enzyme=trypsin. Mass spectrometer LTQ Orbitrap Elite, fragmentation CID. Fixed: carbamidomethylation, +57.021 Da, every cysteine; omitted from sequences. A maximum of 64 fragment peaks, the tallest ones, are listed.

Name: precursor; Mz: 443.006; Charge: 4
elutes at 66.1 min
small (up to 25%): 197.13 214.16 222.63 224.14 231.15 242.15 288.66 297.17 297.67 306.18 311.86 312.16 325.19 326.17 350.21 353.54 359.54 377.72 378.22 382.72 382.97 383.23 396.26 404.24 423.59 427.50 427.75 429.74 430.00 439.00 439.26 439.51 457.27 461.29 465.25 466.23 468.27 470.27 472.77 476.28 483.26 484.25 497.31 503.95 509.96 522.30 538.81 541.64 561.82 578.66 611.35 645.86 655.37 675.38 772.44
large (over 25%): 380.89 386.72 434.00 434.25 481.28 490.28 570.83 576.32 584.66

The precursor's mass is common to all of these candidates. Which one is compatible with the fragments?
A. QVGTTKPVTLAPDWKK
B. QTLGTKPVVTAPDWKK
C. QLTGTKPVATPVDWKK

Option C: QLTGTKPVATPVDWKK. Matched b and y ion counts: 5 for A, 12 for B and 17 for C.

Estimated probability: 99%
Ion assignments: 197.13 is int PV, 214.16 is a2, 222.63 is y3-NH3++, 224.14 is b2-H2O, 231.15 is y3++, 242.15 is b2, 288.66 is y4++, 306.18 is b6-H2O++, 312.16 is int PVD, 325.19 is b3-H2O, 326.17 is b3-NH3, 377.72 is y6-H2O++, 380.89 is y10+++, 382.72 is y14++++, 382.97 is y14++++ 13C, 386.72 is y6++, 396.26 is int KPVA, 404.24 is b8-H2O++, 423.59 is y11+++, 457.27 is y12+++, 461.29 is y3, 472.77 is y8++, 476.28 is y13+++, 483.26 is b5-H2O, 484.25 is b5-NH3, 490.28 is b10-H2O++, 509.96 is y14+++, 522.30 is y9++, 538.81 is b11-H2O++, 541.64 is b15+++, 561.82 is y10-H2O++, 570.83 is y10++, 576.32 is y4, 611.35 is b6-H2O, 645.86 is b13-H2O++, 675.38 is y5, 772.44 is y6